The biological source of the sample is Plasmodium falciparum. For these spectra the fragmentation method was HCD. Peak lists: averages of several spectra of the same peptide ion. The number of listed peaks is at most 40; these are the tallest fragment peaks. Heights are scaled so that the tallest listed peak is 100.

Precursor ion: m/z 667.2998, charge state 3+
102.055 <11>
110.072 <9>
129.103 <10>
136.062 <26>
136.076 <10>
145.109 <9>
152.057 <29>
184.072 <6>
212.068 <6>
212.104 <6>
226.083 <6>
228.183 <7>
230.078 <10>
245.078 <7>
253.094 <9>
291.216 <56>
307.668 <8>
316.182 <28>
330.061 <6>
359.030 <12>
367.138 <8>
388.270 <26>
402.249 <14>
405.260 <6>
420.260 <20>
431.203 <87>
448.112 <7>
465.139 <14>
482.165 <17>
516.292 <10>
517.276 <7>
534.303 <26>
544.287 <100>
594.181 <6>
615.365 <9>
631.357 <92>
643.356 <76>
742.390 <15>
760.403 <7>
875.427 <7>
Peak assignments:
mz,ion
291.216,y1
420.260,y2
534.303,y3
631.357,y4
760.403,y5
875.427,y6
431.203,b3
544.287,b4
643.356,b5
402.249,y2-H2O
516.292,y3-H2O
517.276,y3-NH3
307.668,y4-NH3(2+)
742.390,y5-H2O
615.365,a5
212.104,int. PN
230.078,int. ND
245.078,int. DE
102.055,immonium E
145.109,tag ion
Match: [iTRAQ4plex]-GNDLVSS[Phospho]NNDEPNEK[iTRAQ4plex]
Confidence in the match: 0.60
Lower-ranked matches: [iTRAQ4plex]-GNDLVS[Phospho]SNNDEPNEK[iTRAQ4plex], probability 0.35